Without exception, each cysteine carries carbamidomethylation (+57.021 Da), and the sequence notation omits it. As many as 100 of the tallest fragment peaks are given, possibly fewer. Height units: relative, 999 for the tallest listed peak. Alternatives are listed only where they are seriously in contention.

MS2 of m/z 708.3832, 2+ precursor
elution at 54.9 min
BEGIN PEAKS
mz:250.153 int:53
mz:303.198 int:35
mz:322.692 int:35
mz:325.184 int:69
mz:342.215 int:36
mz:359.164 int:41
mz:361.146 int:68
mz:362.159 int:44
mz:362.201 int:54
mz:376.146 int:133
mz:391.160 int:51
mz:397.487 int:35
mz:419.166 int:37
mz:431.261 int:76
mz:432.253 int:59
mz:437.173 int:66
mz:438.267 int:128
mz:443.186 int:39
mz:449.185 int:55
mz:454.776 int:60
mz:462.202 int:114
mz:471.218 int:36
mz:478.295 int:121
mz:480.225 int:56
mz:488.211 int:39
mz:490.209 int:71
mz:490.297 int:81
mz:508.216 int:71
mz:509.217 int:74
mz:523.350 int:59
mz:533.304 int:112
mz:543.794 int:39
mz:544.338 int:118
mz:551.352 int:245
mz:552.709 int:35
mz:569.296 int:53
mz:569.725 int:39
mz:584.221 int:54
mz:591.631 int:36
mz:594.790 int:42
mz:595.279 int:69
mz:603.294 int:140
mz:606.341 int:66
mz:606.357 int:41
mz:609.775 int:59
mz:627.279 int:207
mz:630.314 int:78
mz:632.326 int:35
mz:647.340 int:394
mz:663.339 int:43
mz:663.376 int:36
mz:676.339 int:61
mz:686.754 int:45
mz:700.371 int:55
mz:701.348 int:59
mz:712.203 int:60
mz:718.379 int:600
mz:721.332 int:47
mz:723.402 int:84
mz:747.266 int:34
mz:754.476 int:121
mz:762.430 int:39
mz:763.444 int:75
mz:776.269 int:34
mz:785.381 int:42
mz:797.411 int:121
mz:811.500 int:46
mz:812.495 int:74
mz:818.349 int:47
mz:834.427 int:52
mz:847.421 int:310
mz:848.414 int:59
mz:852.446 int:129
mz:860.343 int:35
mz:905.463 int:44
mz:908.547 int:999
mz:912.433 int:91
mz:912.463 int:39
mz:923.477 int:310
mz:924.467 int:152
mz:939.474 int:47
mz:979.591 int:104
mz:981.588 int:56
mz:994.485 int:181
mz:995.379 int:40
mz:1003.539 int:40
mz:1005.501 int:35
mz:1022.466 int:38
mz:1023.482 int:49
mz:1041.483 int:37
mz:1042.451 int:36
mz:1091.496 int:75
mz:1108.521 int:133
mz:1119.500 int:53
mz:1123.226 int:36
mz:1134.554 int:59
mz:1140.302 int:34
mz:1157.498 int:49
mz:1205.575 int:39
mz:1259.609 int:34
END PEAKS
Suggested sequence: SMAFAPGPLLQGVK (0.99)
Mods: none
Elemental formula: C65H106N16O17S
Precursor error: -8.8 ppm
Measured neutral mass: 1414.752 Da
Peak annotations: 303.198 (y3), 419.166 (b4-H2O), 431.261 (y4), 437.173 (b4), 454.776 (y9^2), 478.295 (int(PGPLL)), 480.225 (a5), 490.209 (b5-H2O), 490.297 (y10^2), 508.216 (b5), 544.338 (y5), 606.357 (int(PGPLLQ)), 754.476 (y7), 811.500 (y8), 908.547 (y9), 979.591 (y10)

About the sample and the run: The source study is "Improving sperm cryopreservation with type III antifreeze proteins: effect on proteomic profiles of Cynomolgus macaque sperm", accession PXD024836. Sample conditions: organism: Macaca fascicularis; material: sperm. Digestion: trypsin. Mass spectrometer: timsTOF Pro.